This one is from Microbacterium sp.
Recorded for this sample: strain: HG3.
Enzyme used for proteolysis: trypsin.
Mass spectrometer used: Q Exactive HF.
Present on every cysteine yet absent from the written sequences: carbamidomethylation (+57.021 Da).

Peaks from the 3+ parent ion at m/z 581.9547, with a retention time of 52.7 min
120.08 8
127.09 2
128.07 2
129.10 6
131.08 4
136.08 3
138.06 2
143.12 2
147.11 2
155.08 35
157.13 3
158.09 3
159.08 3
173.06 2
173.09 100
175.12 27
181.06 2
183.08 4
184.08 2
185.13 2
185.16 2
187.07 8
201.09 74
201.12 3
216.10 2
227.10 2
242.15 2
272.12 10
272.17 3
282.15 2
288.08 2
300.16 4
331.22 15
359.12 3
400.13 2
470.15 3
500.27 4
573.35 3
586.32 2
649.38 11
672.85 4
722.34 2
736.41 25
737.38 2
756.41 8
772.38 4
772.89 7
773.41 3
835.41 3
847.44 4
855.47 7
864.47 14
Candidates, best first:
1. AEAEGDDAIVAEIERR | good
Modifications: none
Molecular formula: C71H118N22O29
Precursor mass error: -0.7 ppm
Explained intensity: 62%
Bonds covered: 6 of 15
Peak assignments:
175.12 → y1
331.22 → y2
573.35 → y4
586.32 → y10++
772.38 → y14++
201.09 → b2
272.12 → b3
158.09 → y1-NH3
756.41 → y6-NH3
855.47 → y7-NH3
183.08 → b2-H2O
173.09 → a2
157.13 → internal AI-CO
159.08 → internal EG-CO
173.06 → internal GD
185.13 → internal AI
187.07 → internal EG
288.08 → internal GDD
300.16 → internal DAI
359.12 → internal GDDA